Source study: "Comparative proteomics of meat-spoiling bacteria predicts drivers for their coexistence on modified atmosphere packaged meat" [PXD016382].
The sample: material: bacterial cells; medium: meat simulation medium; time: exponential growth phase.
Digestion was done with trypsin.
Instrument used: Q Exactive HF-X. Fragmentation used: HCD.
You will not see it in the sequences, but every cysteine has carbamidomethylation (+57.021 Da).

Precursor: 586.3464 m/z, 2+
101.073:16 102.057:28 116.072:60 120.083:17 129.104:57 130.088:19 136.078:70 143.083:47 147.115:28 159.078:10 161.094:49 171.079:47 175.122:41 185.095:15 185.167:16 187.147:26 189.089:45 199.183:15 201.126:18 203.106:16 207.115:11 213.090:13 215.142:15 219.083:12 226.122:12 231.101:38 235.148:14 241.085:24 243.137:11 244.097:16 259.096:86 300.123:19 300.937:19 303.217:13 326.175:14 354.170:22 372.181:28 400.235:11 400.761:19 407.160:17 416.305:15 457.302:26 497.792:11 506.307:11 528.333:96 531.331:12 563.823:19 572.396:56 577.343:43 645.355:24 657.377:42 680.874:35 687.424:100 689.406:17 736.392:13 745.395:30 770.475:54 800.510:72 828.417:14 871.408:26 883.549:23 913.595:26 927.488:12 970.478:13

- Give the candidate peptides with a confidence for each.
  - EEIIDGVIKR (0.99)

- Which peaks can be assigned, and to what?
  - y1 +R, 175.122
- y2 +K, 303.217
- y3 +I, 416.305
- y5 +GV, 572.396
- y6 +D, 687.424
- y7 +I, 800.510
- y7 2+, 400.761
- y8 +I, 913.595
- y8 2+, 457.302
- b2 +EE, 259.096
- b3 +I, 372.181
- b2-H2O, 241.085
- b3-H2O, 354.170
- a1, 102.057
- a2, 231.101
- p-H2O 2+, 577.343

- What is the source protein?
  TetR/AcrR family transcriptional regulator (RAK27_00130, A0AAW9JUA2, Carnobacterium maltaromaticum), residues 55 to 64.

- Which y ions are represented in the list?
  y1, y2, y3, y5, y6, y7 and y8.